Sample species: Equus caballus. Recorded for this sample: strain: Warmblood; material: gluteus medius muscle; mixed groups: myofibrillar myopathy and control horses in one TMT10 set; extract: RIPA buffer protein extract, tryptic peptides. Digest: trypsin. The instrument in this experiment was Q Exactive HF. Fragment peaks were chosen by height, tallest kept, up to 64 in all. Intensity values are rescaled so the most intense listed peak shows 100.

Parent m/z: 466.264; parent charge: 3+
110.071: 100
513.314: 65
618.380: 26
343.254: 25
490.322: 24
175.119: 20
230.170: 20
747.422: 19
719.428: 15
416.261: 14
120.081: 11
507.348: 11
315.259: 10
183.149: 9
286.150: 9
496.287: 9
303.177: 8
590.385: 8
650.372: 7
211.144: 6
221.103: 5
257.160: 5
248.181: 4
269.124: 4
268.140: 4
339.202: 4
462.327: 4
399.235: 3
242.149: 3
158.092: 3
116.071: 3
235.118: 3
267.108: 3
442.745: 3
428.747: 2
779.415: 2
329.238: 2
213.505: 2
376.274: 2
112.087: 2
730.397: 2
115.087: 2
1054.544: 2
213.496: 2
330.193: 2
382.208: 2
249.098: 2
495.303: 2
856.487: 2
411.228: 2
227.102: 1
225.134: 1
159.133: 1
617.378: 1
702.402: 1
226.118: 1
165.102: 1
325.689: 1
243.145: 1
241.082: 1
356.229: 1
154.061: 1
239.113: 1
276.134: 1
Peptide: [+229.1629]-IFQEHPLQR, probability 0.99
Modifications: a TMT 6/10/11-plex tag on the N-terminus; Elemental formula: C61[13C]4H102N17[15N]O16; Calculated monoisotopic mass: 1395.7826 Da; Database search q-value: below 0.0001; Protein: Anion exchange protein (SLC4A1, Q2Z1P9); Location: 566-574; Species: Equus caballus
Peak labels: 110.071 imm(H); 112.087 imm(R-NH3); 120.081 imm(F); 158.092 y1-NH3+; 175.119 y1+; 183.149 internal-PL-CO; 211.144 internal-PL; 230.170 tag ion; 235.118 internal-HP; 239.113 internal-EH-CO; 242.149 internal-LQ; 249.098 internal-EH-H2O; 257.160 y4++; 267.108 internal-EH; 276.134 internal-FQ; 286.150 y2-NH3+; 303.177 y2+; 315.259 a1+; 325.689 y5++; 339.202 internal-PLQ; 343.254 b1+; 399.235 y3-NH3+; 416.261 y3+; 442.745 b5++; 462.327 a2+; 490.322 b2+; 495.303 y4-H2O+; 496.287 y4-NH3+; 513.314 y4+; 590.385 a3+; 618.380 b3+; 650.372 y5+; 719.428 a4+; 730.397 b4-NH3+; 747.422 b4+; 779.415 y6+; 1054.544 y8+